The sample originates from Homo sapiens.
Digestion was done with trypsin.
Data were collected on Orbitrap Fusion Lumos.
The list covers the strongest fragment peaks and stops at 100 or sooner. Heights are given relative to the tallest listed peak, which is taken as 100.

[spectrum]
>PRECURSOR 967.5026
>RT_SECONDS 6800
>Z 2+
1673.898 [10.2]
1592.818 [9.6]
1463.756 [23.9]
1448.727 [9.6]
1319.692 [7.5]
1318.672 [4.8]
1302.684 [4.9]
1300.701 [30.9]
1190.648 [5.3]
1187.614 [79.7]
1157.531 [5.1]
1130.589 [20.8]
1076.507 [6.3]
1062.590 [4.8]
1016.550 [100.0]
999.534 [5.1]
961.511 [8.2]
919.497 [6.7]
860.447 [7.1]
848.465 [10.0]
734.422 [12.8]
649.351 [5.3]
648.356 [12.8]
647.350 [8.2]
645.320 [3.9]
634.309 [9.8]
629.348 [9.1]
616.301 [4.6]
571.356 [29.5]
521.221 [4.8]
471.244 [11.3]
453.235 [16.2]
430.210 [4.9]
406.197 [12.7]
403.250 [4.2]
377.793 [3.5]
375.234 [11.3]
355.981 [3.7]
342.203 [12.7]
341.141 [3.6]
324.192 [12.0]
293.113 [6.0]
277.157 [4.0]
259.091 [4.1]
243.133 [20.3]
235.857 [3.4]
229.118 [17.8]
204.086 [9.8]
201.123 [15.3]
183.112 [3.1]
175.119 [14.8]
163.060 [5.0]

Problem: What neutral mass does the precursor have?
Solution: Evaluating 2 × (m/z − 1.00728) gives 1932.991 Da.

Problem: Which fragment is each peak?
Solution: 1016.550 is y9; 1187.614 is y11; 1300.701 is y12; 571.356 is y5; 1463.756 is y13; 1130.589 is y10; 243.133 is internal-LE; 229.118 is b2; 453.235 is b4-H2O; 201.123 is a2; 175.119 is y1; 734.422 is y6; 342.203 is b3; 406.197 is internal-LEY; 324.192 is b3-H2O; 471.244 is b4; 375.234 is y3; 848.465 is y7; 634.309 is b5; 1592.818 is y14; 919.497 is y8; 293.113 is internal-EY; 999.534 is y9-NH3; 616.301 is b5-H2O

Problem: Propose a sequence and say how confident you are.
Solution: EVLEYLGNPANYPVSIR
Confidence in the match: 99%